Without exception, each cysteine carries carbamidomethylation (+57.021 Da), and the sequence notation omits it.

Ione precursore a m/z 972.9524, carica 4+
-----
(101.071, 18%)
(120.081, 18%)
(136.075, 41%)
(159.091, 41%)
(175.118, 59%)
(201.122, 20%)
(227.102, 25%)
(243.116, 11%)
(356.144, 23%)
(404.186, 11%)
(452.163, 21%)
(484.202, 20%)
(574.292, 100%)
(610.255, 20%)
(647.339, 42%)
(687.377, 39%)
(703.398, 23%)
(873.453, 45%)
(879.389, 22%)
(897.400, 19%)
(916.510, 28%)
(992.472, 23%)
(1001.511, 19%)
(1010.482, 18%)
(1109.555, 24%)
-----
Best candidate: EQQSHLSSIVTPEEQEFVNNNAQDYQWIGLNDR
Match confidence: strong
Modified residues: none
Molecular formula: C167H250N48O60
Monoisotopic mass: 3887.7987 Da
Mass error: -4.7 ppm
Intensity explained: 83%
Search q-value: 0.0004
Stretches of unproven order: E1-H5, L6-S8, T11-Y25, G29-L30, N31-D32
Assignments:
- imm. Q, 101.071
- imm. F, 120.081
- imm. Y, 136.075
- imm. W, 159.091
- y1, 175.118
- internal-LS, 201.122
- internal-PE, 227.102
- internal-PEE, 356.144
- y3, 404.186
- internal-PEEQ, 484.202
- y5, 574.292
- b5, 610.255
- y6, 687.377
- y7, 873.453
- b8-H2O, 879.389
- b8, 897.400
- b9-H2O, 992.472
- y8, 1001.511
- b9, 1010.482
- b10, 1109.555

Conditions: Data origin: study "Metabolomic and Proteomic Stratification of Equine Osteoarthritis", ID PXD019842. Sample species: Equus caballus. Synovial fluid treated with hyaluronidase and filtered; native or ProteoMiner-depleted; trypsin (plus Lys-C for depleted) digestion; nanoLC Q Exactive, 60, 90 or 120 min gradients. Recorded for this sample: material: synovial fluid; extract: ProteoMiner depleted. Proteolysis was carried out with trypsin. Note that the instrument was Q Exactive.